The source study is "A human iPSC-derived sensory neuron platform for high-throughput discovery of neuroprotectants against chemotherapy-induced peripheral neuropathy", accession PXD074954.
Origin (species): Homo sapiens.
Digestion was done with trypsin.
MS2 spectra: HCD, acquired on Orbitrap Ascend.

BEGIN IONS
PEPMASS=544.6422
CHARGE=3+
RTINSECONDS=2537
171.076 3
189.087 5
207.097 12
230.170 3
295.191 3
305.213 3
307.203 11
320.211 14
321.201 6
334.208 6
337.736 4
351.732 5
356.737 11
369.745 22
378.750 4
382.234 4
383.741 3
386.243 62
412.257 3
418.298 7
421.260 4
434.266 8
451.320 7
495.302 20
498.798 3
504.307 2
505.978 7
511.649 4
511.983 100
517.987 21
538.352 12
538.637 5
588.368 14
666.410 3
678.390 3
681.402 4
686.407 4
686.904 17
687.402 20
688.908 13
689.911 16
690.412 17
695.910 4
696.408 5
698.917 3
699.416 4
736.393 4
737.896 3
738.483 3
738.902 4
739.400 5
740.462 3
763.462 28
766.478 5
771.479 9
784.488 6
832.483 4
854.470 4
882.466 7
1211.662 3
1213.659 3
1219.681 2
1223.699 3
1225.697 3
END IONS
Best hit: [+304.2071]-RQLS[+79.9663]PQSK[+304.2071]
Confidence: firm
Formula: C55[13C]14H121N16[15N]4O22P; Organism: Homo sapiens; Measured neutral mass: 1630.905 Da; Stretches of unproven order: R1-Q2
Peaks accounted for: [(451.320, "y1"), (538.352, "y2"), (666.410, "y3"), (763.462, "y4"), (382.234, "y4 2+"), (295.191, "b2 2+"), (351.732, "b3 2+"), (832.483, "y5-H3PO4"), (771.479, "b4-H3PO4"), (386.243, "b4-H3PO4 2+"), (498.798, "b6-H3PO4 2+"), (511.983, "precursor-H3PO4 3+"), (538.637, "precursor-H2O 3+"), (305.213, "whole tag")]